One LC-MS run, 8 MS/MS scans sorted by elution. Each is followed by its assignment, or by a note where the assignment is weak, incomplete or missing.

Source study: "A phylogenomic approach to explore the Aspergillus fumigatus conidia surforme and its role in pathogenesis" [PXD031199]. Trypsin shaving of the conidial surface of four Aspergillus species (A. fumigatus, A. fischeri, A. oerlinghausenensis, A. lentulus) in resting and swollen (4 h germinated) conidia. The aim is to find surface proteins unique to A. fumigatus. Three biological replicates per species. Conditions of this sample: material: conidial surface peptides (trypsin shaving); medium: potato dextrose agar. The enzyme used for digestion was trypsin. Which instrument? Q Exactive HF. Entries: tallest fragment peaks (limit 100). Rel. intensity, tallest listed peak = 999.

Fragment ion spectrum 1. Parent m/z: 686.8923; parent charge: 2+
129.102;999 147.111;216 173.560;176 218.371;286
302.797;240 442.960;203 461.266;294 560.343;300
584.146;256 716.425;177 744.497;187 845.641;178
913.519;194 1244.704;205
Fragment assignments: y(1) +K at 147.111 | y(4) +TNV at 461.266 | y(5) +V at 560.343 | y(7) +GV at 716.425 | y(12) at 1244.704 | y(1)-18 at 129.102 | y(9)-18 at 913.519
Sequences that fit: {"KELATNGVVTNVK": 0.90}
Elemental formula: C59H105N17O20; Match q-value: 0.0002

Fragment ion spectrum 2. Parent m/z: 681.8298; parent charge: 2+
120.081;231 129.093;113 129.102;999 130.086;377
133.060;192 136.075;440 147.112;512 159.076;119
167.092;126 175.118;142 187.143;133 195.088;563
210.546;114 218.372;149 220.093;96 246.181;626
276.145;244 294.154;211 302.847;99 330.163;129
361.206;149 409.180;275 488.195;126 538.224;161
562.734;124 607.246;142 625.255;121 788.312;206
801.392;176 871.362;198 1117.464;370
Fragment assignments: y(1) +K at 147.112 | y(2) +V at 246.181 | y(3) +D at 361.206 | b(2) +HG at 195.088 | b(3) +V at 294.154 | b(4) +D at 409.180 | b(5) +E at 538.224 | b(6) +S at 625.255 | b(7) +Y at 788.312 | b(10) +TLD at 1117.464 | y(1)-18 at 129.102 | y(1)-17 at 130.086 | b(3)-18 at 276.145 | b(6)-18 at 607.246 | b(8)-18 at 871.362 | a(2) at 167.092 | internal-TLD at 330.163 | Imm-Y at 136.075
Sequences that fit: {"HGVDESYTLDVK": 0.99}
Elemental formula: C59H91N15O22; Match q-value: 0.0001

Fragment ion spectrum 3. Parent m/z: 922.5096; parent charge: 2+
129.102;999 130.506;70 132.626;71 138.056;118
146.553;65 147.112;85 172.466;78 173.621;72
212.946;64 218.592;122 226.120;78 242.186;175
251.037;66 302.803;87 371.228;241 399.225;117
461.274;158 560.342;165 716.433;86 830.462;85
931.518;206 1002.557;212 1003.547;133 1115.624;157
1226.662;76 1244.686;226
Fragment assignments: y(1) +K at 147.112 | y(5) at 461.274 | y(6) +V at 560.342 | y(13) at 1226.662 | y(1)-18 at 129.102 | y(2)-18 at 242.186
Sequences that fit: {"KFNLNANKANPAVSGGLK with an M+1 precursor": 0.30, "KFN[Deamidated]LNANKANPAVSGGLK": 0.10, "KFNLN[Deamidated]ANKANPAVSGGLK": 0.05, "KFNLNAN[Deamidated]KANPAVSGGLK": 0.05}

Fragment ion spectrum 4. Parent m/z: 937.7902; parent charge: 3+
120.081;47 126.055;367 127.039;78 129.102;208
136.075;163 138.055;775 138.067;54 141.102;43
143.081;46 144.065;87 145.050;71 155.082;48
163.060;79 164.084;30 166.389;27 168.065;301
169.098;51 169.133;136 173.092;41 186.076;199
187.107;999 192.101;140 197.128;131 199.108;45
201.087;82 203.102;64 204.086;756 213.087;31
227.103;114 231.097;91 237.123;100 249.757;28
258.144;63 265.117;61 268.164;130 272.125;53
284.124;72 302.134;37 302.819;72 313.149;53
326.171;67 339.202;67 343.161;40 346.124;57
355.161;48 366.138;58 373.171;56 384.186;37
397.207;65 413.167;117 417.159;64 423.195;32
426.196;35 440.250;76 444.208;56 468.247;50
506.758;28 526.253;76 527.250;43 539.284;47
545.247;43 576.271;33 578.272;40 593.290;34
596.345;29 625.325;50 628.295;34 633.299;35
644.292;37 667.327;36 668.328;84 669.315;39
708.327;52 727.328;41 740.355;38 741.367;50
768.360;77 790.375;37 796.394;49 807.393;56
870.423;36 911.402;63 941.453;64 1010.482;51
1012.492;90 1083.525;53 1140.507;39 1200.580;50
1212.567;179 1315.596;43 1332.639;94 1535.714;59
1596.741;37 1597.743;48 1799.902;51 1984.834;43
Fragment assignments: y(2) +PA at 187.107 | y(3) +A at 258.144 | y(15) at 1332.639 | b(2) +TE at 231.097 | b(3) +D at 346.124 | b(4) +A at 417.159 | b(5) +K at 545.247 | b(7) +PV at 741.367 | b(8) +E at 870.423 | b(9) +A at 941.453 | b(10) +A at 1012.492 | b(10)^2 at 506.758 | b(11) +A at 1083.525 | b(12) +E at 1212.567 | y(2)-18 at 169.098 | b(2)-18 at 213.087 | b(5)-18 at 527.250 | b(6)-17^2 at 313.149 | a(2) at 203.102 | internal-PVA at 268.164 | internal-EAA at 272.125 | internal-TAE-18 at 284.124 | internal-TAE at 302.134 | internal-PVE at 326.171 | internal-PVAA at 339.202 | internal-EAAA at 343.161 | internal-ATAE at 373.171 | internal-PVEA at 397.207 | internal-PVAAT at 440.250 | internal-EDAK at 444.208 | internal-PVEAA at 468.247 | internal-PVEAAA at 539.284
Sequences that fit: {"TEDAKPVEAAAEPVAATSATAEATEAAAPA": 0.90}
Elemental formula: C118H191N31O48; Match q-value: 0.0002

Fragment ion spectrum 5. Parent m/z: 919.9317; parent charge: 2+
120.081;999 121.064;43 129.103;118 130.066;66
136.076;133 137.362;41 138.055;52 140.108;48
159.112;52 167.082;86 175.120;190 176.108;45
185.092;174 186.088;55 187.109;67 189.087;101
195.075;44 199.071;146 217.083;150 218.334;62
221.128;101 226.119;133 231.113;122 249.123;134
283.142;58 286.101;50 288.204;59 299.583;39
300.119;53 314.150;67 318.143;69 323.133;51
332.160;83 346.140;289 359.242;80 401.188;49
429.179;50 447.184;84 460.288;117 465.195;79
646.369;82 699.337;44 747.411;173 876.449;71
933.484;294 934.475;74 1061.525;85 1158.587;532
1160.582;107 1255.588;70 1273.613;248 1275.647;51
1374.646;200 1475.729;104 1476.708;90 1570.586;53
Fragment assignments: y(1) +R at 175.120 | y(2) +I at 288.204 | y(3) +A at 359.242 | y(4) +T at 460.288 | y(5) +W at 646.369 | y(6) +T at 747.411 | y(7) +E at 876.449 | y(8) +G at 933.484 | y(9) +Q at 1061.525 | y(10) +P at 1158.587 | y(11) +S[Formyl] at 1273.613 | y(12) +T at 1374.646 | y(13) +T at 1475.729 | b(2) +DT at 217.083 | b(4) +FT at 465.195 | y(11)-18 at 1255.588 | b(2)-18 at 199.071 | b(3)-18 at 346.140 | b(4)-18 at 447.184 | a(2) at 189.087 | internal-QG at 186.088 | internal-TF-28 at 221.128 | internal-PQ at 226.119 | internal-TF-18 at 231.113 | internal-TF at 249.123 | internal-PQG at 283.142 | Imm-F at 120.081
Sequences that fit: {"DTFTTS[Formyl]PQGETWTAIR": 0.90}
Elemental formula: C80H119N21O29; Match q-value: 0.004

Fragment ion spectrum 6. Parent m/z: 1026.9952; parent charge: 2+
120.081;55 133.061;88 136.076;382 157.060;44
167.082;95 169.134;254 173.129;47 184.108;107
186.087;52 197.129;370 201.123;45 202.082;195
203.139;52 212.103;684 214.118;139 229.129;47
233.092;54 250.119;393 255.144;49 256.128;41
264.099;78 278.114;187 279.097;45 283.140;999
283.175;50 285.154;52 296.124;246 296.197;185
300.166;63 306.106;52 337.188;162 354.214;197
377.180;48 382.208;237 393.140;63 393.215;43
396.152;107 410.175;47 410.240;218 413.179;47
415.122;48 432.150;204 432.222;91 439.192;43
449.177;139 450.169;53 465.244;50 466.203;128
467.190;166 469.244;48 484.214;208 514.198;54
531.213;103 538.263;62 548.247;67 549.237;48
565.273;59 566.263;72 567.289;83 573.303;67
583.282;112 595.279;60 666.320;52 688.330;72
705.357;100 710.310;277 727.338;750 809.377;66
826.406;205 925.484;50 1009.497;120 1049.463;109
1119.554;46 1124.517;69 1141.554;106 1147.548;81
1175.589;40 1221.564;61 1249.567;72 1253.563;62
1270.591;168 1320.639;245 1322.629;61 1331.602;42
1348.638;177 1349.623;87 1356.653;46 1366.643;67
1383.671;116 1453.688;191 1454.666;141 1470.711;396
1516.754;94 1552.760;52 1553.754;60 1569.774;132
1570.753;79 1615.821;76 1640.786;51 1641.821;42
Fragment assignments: y(1) +N at 133.061 | y(2) +Y at 296.124 | y(6) at 705.357 | y(10) at 1141.554 | y(11) +E at 1270.591 | y(12) +L at 1383.671 | y(13) +S at 1470.711 | y(14) +V at 1569.774 | b(2) +SN at 202.082 | b(4) +PN at 413.179 | b(5) +A at 484.214 | b(6) +V at 583.282 | b(10) at 1049.463 | b(12) +TV at 1249.567 | b(13) +V at 1348.638 | y(2)-18 at 278.114 | y(2)-17 at 279.097 | y(3)-17 at 393.140 | y(6)-17 at 688.330 | y(10)-17 at 1124.517 | y(11)-17 at 1253.563 | y(12)-17 at 1366.643 | y(13)-17 at 1453.688 | y(14)-17 at 1552.760 | b(4)-17 at 396.152 | b(5)-18 at 466.203 | b(5)-17 at 467.190 | b(6)-18 at 565.273 | b(6)-17 at 566.263 | b(13)-17 at 1331.602 | a(12) at 1221.564 | a(13) at 1320.639 | internal-PNA at 283.140 | internal-NAV at 285.154 | internal-VVP at 296.197 | internal-VNY at 377.180 | internal-PNAV at 382.208 | internal-PVVN at 410.240 | internal-PNAVS at 469.244 | internal-PVVNY at 573.303 | Imm-Y at 136.076 | y(14)-17 13C at 1553.754
Sequences that fit: {"SNPNAVSLEDTVVPVVNYN with a sodium ion in place of a proton (+21.982 Da) (unlocalised)": 0.90}

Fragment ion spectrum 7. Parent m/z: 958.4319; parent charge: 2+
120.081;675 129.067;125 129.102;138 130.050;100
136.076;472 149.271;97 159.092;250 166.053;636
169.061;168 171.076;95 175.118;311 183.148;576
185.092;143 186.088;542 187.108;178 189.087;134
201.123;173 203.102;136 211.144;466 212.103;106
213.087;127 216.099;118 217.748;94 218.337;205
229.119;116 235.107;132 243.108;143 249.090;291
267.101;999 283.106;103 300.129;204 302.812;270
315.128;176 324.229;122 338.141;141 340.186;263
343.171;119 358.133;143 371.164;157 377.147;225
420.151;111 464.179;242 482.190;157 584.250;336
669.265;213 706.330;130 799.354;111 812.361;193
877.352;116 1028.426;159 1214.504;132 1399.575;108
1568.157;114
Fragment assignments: y(1) +R at 175.118 | y(4) +YMD at 584.250 | y(6) +ID at 812.361 | y(8) +TD at 1028.426 | y(9) +W at 1214.504 | b(2) +IP at 211.144 | b(3) +L at 324.229 | a(2) at 183.148 | internal-PLE at 340.186 | Imm-Y at 136.076 | Imm-W at 159.092
Sequences that fit: {"IPLETM[Oxidation]WTDIDYMDR with an M+1 precursor": 0.99}
Elemental formula: C84H127N19O28S2; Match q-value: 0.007

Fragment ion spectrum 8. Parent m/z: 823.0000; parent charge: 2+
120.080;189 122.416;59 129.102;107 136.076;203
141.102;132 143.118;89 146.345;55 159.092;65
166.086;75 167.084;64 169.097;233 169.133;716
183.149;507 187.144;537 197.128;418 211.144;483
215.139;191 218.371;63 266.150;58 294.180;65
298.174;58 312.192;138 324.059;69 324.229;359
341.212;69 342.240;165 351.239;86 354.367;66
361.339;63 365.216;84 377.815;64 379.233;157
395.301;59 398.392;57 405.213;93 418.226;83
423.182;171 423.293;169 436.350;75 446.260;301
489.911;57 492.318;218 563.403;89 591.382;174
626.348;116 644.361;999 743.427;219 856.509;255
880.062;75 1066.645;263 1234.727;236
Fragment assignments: y(4) at 446.260 | y(6) +PT at 644.361 | y(7) +V at 743.427 | y(8) +L at 856.509 | y(10) +PI at 1066.645 | y(12) +PA at 1234.727 | b(2) +TI at 215.139 | b(3) +P at 312.192 | y(1)-18 at 129.102 | y(6)-18 at 626.348 | b(2)-18 at 197.128 | b(3)-18 at 294.180 | a(2) at 187.144 | internal-PAP at 266.150 | internal-VPT at 298.174 | internal-PIL at 324.229 | internal-PVPA at 365.216 | internal-PAPI at 379.233 | internal-PILV at 423.293 | internal-PAPIL at 492.318 | internal-PAPILV at 591.382
Sequences that fit: {"TIPVPAPILVPTPTTK": 0.99}
Elemental formula: C78H133N17O21; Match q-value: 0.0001